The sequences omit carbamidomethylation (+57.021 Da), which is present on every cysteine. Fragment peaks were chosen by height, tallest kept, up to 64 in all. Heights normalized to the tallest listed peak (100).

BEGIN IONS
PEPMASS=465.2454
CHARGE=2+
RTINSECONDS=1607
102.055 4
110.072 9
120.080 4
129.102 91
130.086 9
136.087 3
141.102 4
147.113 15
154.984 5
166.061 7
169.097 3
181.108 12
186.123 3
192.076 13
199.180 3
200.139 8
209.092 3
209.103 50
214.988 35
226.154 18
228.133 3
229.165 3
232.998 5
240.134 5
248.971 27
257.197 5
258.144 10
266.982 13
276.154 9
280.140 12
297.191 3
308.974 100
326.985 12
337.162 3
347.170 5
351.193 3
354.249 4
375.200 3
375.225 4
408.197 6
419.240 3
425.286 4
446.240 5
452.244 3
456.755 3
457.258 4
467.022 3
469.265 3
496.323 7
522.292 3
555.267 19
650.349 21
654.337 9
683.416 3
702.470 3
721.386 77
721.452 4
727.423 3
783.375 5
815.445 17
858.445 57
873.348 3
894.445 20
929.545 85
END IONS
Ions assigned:
ion	m/z
imm(E)	102.06
imm(H)	110.07
imm(F)	120.08
y1-H2O	129.10
y1-NH3	130.09
y1	147.11
a2	181.11
b2	209.10
y2-H2O	258.14
y2	276.15
b3	280.14
b4	337.16
AGAF internal	347.17
GAFV internal	375.20
y3	375.23
b5	408.20
y4	522.29
b6	555.27
y6	650.35
b7	654.34
y7	721.39
b8	783.38
y8	858.45
Leading candidate: AHAGAFVEK (99%)
Modifications: none
Chemical formula: C42H64N12O12
Precursor mass error: -0.4 ppm
Intensity explained: 49%
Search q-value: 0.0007

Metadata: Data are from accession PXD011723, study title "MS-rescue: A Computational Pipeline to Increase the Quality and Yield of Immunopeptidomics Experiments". The biological material was derived from Homo sapiens. Enzyme: none (no digestion step). These spectra were measured on Orbitrap Fusion Lumos.